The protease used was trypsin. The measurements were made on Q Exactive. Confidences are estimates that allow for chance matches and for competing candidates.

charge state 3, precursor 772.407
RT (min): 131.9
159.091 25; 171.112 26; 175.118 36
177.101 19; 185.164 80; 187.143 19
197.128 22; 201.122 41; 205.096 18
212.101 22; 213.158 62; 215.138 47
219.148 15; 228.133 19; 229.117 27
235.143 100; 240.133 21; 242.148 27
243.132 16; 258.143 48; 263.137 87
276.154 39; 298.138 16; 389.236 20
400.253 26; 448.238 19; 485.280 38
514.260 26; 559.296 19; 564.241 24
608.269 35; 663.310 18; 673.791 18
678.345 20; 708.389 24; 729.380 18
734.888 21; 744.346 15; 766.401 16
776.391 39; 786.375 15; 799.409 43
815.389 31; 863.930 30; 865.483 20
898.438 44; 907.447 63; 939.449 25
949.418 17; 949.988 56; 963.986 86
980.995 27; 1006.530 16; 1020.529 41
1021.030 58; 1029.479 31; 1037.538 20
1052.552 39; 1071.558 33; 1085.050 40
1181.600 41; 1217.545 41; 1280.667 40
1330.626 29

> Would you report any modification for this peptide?
Nope.

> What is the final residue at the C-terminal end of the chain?
It is lysine (K).

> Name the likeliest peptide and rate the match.
LREDSQLRVEELEESLLEK 99%

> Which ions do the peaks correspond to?
| m/z | ion |
|---|---|
| 276.154 | y2 |
| 389.236 | y3 |
| 514.260 | b4 |
| 678.345 | b11^2 |
| 734.888 | b12^2 |
| 799.409 | b13^2 |
| 863.930 | b14^2 |
| 907.447 | b15^2 |
| 963.986 | b16^2 |
| 1020.529 | b17^2 |
| 1085.050 | b18^2 |
| 258.143 | y2-H2O |
| 1071.558 | y9-H2O |
| 949.988 | y16-H2O^2 |
| 898.438 | b15-H2O^2 |
| 766.401 | p-H2O^3 |
| 485.280 | SQLR internal |
| 1021.030 | b17^2 iso1 |

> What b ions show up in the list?
b4, b11, b12, b13, b14, b15, b16, b17 and b18.

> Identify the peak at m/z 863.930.
Identity of m/z 863.930: b14^2 - the first 14 residues (LREDSQLRVEELEE), charge 2+.

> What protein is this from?
Myosin tail domain-containing protein (LOC115593208, A0A671VLB5), residues 774 to 792.